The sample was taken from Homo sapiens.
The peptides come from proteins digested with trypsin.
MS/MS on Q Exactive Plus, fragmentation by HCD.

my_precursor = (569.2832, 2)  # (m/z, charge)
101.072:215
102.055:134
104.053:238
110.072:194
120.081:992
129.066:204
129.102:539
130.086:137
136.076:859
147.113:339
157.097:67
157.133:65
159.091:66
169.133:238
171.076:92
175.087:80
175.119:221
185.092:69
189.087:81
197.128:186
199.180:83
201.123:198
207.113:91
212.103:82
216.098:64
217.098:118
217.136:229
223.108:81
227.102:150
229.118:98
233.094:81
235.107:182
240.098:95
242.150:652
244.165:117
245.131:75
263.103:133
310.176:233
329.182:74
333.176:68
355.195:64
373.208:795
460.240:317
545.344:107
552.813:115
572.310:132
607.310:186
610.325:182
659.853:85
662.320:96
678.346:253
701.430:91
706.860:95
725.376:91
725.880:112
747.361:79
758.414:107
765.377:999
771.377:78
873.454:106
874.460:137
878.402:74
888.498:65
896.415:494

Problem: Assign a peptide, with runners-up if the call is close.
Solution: GALMSAFSPEK
Confidence: firm, 99%

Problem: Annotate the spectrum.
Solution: 101.072: a2; 102.055: E immonium; 104.053: M immonium; 120.081: F immonium; 129.066: b2; 129.102: y1-H2O; 130.086: y1-NH3; 147.113: y1; 157.097: internal SP-CO; 185.092: internal SP; 207.113: internal FS-CO; 217.098: internal FS-H2O; 217.136: internal LM-CO; 227.102: internal PE; 235.107: internal FS; 242.150: b3; 245.131: internal LM; 355.195: y3-H2O; 373.208: y3; 460.240: y4; 607.310: y5; 678.346: y6; 765.377: y7; 878.402: y8-H2O; 896.415: y8

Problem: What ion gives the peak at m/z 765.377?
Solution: m/z 765.377, ion y7, the last 7 residues (SAFSPEK), charge 1+.